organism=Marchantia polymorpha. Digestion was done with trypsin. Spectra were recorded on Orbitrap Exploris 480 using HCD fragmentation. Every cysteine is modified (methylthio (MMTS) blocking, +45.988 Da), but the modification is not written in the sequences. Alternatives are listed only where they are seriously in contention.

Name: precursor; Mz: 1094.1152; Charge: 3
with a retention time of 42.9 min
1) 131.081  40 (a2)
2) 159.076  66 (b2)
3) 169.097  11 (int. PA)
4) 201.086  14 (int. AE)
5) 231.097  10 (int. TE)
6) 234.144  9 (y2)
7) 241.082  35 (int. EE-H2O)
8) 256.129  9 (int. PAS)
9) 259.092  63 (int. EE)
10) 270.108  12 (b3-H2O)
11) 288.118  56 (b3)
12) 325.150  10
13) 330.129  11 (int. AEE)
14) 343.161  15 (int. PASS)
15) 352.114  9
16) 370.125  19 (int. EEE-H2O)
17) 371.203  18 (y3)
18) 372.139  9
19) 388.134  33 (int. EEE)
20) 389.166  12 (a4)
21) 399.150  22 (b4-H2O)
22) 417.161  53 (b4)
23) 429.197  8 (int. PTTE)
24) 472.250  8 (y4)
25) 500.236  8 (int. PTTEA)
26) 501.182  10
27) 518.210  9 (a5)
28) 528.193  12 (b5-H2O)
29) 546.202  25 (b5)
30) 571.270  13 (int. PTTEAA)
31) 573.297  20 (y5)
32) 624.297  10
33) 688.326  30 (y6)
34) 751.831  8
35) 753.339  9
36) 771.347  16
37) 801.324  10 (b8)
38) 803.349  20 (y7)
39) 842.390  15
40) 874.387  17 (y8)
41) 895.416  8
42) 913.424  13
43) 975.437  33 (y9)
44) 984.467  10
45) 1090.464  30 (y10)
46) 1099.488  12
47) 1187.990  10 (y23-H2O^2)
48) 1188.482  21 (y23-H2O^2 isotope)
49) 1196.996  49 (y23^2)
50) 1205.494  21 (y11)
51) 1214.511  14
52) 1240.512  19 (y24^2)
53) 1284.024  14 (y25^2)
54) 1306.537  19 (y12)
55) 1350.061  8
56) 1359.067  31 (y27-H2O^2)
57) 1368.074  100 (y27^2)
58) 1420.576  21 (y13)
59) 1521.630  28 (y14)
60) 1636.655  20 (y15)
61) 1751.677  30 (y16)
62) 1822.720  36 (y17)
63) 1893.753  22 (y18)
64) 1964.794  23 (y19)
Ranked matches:
1) SAEEEPASSPTTEAAADDTNTDDTADDTTHSK (prob. 0.99)
Error: -1.7 ppm
Intensity explained: 88%
Protein match: Uncharacterized protein (AXG93_2381s1380, A0A176VQ56)
Position in protein: 3523-3554
Protein's organism: Marchantia polymorpha
Precursor neutral mass: 3279.324 Da
Stretches of unproven order: S1-A2, P6-A7, P10-E13, S31-K32